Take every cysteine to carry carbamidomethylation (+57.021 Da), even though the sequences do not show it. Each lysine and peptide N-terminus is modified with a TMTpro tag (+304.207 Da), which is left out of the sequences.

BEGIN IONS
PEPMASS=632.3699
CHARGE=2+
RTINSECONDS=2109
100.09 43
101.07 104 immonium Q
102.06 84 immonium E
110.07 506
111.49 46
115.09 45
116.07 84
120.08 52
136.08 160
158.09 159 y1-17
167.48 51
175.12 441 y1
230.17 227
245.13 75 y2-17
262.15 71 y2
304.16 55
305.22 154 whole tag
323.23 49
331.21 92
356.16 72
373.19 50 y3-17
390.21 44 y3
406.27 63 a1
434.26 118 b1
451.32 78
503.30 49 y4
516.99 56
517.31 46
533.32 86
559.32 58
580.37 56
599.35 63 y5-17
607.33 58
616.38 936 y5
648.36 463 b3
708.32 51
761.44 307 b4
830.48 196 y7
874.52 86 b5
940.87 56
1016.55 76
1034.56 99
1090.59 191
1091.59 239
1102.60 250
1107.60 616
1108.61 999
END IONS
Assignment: EVDLLQSR (99%)
Modified residues: only the fixed ones | Formula: C48[13C]7H95N13[15N]2O18 | Calculated monoisotopic mass: 1262.7155 Da | Bond coverage: 6 of 7 | Residues whose order the peaks leave open: V2-D3

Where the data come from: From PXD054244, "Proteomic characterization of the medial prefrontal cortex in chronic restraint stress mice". The sample was sourced from Mus musculus. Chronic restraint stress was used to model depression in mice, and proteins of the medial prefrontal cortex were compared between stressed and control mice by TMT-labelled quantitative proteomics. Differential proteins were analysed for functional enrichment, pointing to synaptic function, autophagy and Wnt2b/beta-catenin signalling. Conditions of this sample: material: medial prefrontal cortex. The proteins had been digested by trypsin. These spectra were measured on Orbitrap Fusion Lumos.